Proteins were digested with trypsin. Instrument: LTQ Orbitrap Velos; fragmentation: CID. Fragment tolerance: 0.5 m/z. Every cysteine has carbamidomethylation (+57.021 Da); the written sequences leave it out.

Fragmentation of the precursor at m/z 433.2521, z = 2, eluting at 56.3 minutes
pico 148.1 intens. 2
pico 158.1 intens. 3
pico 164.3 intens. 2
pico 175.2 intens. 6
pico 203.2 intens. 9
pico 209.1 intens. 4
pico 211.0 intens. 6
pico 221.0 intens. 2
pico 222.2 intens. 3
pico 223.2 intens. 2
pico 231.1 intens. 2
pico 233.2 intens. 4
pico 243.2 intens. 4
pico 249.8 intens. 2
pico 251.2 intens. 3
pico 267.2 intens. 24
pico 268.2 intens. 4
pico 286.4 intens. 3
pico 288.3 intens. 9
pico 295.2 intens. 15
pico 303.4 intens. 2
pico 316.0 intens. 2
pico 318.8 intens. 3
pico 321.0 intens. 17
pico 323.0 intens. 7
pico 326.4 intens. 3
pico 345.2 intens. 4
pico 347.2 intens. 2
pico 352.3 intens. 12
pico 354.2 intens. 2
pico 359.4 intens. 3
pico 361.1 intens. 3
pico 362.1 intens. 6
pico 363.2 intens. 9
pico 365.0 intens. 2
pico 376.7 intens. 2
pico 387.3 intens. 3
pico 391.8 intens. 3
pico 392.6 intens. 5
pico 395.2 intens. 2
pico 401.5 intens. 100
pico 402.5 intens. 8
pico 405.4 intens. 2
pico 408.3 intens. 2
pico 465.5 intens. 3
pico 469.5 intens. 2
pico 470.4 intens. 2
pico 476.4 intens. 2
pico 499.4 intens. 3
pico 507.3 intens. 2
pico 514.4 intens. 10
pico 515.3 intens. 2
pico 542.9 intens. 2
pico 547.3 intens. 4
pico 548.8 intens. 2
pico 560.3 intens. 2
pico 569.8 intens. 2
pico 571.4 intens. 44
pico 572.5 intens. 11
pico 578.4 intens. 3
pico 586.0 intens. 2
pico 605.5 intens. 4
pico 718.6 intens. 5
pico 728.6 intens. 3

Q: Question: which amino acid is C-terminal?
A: That is arginine (R).

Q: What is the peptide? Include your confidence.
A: M(+15.99)FGLILR (strong, 95%)

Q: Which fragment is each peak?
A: 158.1 -> y1-17 | 175.2 -> y1 | 267.2 -> a2 | 288.3 -> y2 | 295.2 -> b2 | 352.3 -> b3 | 401.5 -> y3 | 402.5 -> y3 13C | 514.4 -> y4 | 515.3 -> y4 13C | 571.4 -> y5 | 572.5 -> y5 13C | 578.4 -> b5 | 718.6 -> y6

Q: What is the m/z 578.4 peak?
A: At m/z 578.4: b5, corresponding to the first 5 residues (MFGLI), charge 1+.

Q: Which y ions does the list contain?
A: y1, y2, y3, y4, y5 and y6.

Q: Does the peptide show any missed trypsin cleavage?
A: The peptide contains none.